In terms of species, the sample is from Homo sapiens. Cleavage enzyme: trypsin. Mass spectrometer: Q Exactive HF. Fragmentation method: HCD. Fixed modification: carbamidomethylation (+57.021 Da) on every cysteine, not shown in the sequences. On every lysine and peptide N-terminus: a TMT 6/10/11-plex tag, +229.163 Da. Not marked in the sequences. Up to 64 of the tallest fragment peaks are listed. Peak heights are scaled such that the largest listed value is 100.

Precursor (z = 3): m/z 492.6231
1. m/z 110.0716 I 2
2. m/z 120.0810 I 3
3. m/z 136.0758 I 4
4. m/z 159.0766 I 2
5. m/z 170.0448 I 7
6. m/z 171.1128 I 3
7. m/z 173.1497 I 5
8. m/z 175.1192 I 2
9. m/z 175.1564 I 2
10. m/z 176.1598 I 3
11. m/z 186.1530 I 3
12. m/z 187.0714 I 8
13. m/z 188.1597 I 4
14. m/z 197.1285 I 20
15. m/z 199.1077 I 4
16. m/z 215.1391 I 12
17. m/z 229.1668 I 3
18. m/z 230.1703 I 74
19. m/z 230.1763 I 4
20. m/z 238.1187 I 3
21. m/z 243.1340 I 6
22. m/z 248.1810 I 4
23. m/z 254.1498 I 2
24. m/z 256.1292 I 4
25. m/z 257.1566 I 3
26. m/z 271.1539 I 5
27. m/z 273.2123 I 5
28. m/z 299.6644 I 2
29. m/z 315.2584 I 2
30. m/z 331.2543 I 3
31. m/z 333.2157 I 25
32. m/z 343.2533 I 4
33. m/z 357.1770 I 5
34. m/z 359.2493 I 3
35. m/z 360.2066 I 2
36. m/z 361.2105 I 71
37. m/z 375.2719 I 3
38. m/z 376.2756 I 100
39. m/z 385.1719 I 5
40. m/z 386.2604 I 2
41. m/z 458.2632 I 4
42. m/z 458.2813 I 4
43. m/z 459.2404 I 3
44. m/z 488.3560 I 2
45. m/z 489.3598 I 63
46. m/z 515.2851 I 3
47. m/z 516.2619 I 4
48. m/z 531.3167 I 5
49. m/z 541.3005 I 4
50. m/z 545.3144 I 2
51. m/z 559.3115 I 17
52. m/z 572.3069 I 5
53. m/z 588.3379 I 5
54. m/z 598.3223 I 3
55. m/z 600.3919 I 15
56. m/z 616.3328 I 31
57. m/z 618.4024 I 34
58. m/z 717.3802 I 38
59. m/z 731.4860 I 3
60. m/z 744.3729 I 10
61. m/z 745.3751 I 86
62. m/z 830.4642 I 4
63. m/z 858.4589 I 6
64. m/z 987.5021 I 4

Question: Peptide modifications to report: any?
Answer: No.

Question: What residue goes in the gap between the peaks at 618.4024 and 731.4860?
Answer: The two peaks differ by 113.0836; this matches leucine or isoleucine (L/I), residue mass 113.0841.

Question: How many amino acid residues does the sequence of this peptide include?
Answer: Its length is 9 residues.

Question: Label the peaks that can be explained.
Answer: internal-TG = 159.08, internal-PT-CO = 171.11, internal-GE = 187.07, internal-PT = 199.11, internal-EI-CO = 215.14, intact tag = 230.17, internal-PTG-H2O = 238.12, internal-EI = 243.13, internal-PTG = 256.13, a1 = 333.22, y1-NH3 = 359.25, b1 = 361.21, y1 = 376.28, internal-PTGE = 385.17, b2 = 458.26, y2 = 489.36, a3 = 531.32, b3-H2O = 541.30, b3 = 559.31, a4 = 588.34, b4-H2O = 598.32, y3-H2O = 600.39, b4 = 616.33, y3 = 618.40, a5 = 717.38, y4 = 731.49, b5 = 745.38, a6 = 830.46, b6 = 858.46, b7 = 987.50

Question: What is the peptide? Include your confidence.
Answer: MPTGEIEIK, 0.99